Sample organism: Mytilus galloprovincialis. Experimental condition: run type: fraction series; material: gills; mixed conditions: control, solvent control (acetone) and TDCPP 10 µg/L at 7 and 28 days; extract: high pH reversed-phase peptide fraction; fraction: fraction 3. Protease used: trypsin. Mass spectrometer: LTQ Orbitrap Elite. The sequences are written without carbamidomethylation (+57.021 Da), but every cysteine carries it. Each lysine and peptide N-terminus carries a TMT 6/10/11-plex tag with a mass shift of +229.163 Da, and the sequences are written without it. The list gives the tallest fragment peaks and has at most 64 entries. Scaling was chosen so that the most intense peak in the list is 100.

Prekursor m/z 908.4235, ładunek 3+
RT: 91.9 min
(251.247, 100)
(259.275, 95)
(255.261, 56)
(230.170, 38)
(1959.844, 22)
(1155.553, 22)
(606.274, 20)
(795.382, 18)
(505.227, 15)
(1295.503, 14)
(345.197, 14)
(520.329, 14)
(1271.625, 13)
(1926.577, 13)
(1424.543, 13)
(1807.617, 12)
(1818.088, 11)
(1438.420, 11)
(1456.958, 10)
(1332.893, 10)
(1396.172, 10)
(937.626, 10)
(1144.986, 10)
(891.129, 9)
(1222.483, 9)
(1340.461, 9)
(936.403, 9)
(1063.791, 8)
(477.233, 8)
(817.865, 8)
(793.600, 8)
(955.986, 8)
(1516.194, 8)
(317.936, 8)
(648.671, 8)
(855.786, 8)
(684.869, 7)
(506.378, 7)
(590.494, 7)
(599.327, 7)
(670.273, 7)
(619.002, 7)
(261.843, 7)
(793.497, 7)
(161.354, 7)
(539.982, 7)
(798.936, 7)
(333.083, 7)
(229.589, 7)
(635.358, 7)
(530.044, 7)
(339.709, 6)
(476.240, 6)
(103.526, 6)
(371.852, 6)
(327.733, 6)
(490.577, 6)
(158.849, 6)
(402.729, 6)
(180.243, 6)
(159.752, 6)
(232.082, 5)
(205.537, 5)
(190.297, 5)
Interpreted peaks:
| m/z | ion |
|---|---|
| 520.329 | y3 |
| 635.358 | y4 |
| 795.382 | y5 |
| 345.197 | b1 |
| 505.227 | b2 |
| 606.274 | b3 |
| 1295.503 | b9 |
| 1424.543 | b10 |
| 477.233 | a2 |
| 230.170 | intact tag |
Putative IDs:
#1 DCTPTCSEDEFKCDSGK: 90%
Modified residues: only the fixed ones | Molecular formula: C103[13C]12H182N25[15N]3O41S3 | Calculated mass: 2722.2493 Da | Bonds covered: 8 of 16 | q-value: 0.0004 | Measured neutral mass: 2722.249 Da | Order taken from the database: P4-D9, F11-K12, S15-K17